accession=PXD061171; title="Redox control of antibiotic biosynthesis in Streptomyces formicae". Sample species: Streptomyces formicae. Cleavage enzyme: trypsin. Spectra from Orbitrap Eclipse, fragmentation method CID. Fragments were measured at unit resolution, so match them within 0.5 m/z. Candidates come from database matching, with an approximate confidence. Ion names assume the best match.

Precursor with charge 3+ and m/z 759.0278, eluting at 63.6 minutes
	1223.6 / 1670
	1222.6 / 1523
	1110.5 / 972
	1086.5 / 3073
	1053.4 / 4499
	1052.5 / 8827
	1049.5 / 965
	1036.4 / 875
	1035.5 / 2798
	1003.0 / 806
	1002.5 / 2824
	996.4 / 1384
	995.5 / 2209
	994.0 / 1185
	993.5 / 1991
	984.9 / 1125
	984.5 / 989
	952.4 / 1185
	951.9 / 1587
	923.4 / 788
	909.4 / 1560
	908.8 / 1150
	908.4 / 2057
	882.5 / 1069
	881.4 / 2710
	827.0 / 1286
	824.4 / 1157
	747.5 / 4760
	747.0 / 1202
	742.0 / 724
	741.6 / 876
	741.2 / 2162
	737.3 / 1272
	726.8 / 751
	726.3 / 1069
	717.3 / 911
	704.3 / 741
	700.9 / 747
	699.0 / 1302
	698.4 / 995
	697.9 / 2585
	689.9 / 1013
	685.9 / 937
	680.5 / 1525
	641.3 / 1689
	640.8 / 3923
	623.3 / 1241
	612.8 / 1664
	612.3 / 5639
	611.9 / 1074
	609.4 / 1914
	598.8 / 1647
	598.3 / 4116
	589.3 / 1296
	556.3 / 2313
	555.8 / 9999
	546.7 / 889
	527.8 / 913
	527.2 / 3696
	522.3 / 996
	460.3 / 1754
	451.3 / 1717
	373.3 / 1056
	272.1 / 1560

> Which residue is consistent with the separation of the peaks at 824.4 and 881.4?
The spacing of 57.0 matches glycine (G), whose residue mass is 57.0.

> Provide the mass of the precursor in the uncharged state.
2274.062 Da, which is the difference m/z − 1.00728 multiplied by 3.

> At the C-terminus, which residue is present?
Arginine (R)

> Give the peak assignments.
b7++: 555.8
y10: 1052.5
b9++: 640.8
y10++ or b6++: 527.2
b16++: 1002.5
b6-H2O or y10-NH3: 1035.5
y8: 881.4
b10++: 697.9
y9: 995.5
b14++ or y17-H2O++: 908.4
b16-H2O++: 993.5
y4: 460.3
b8: 1223.6
b15++: 951.9
y2: 272.1
y12: 1222.6
y9 isotope: 996.4
b2: 589.3
b13++: 827.0
y6: 737.3
y5: 623.3
y7: 824.4
y12++: 611.9
b11++: 726.3
y8 isotope: 882.5
y3: 373.3
b7: 1110.5
b11-H2O++: 717.3
b3: 704.3

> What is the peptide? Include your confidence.
* (tmtpro)-HFDSFDGIGNGSNYSTPR: 99%